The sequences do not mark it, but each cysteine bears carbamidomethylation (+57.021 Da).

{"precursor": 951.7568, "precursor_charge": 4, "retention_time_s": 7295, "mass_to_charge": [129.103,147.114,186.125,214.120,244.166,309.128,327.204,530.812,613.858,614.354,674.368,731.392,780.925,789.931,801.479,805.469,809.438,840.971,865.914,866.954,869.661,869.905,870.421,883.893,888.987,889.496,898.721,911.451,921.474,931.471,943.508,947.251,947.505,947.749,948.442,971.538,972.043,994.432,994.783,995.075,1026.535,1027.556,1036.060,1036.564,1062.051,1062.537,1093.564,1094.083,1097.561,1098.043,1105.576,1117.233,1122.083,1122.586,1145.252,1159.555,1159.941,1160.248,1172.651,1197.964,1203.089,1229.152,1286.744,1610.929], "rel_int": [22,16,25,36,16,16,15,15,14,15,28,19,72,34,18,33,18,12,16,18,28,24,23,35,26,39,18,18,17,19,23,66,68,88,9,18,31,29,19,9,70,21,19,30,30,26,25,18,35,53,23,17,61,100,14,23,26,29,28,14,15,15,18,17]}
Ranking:
1) NVIKEKYGKDATNVGDEGGFAPNILENKEGLELLK with an M+1 precursor [0.90]
Monoisotopic mass: 3801.9789 Da
Cleavages seen: 15 of 34
Fragment matches: 147.114 y1, 801.479 y7, 1172.651 y10, 805.469 y14++, 840.971 y15++, 971.538 y18++, 1036.060 y19++, 1093.564 y20++, 1122.083 y21++, 214.120 b2, 327.204 b3, 530.812 b9++, 674.368 b12++, 731.392 b13++, 780.925 b14++, 809.438 b15++, 866.954 b16++, 931.471 b17++, 1097.561 b21++, 1203.089 b23++, 129.103 y1-H2O, 1027.556 y19-NH3++, 186.125 a2, 947.251 parent-NH3++++, 947.505 parent-NH3++++ 13C, 947.749 parent-NH3++++ 13C2, 972.043 y18++ 13C, 1036.564 y19++ 13C, 1122.586 y21++ 13C

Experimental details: organism=Homo sapiens. Sample conditions: strain: MDA-MB-231 bone tropic 1833 subclone; material: conditioned medium (secretome); treatment: hypoxia (1% oxygen); time: 24 h; medium: serum-free DMEM; method: label-free. The sample was digested using trypsin. Fragmentation was done with HCD.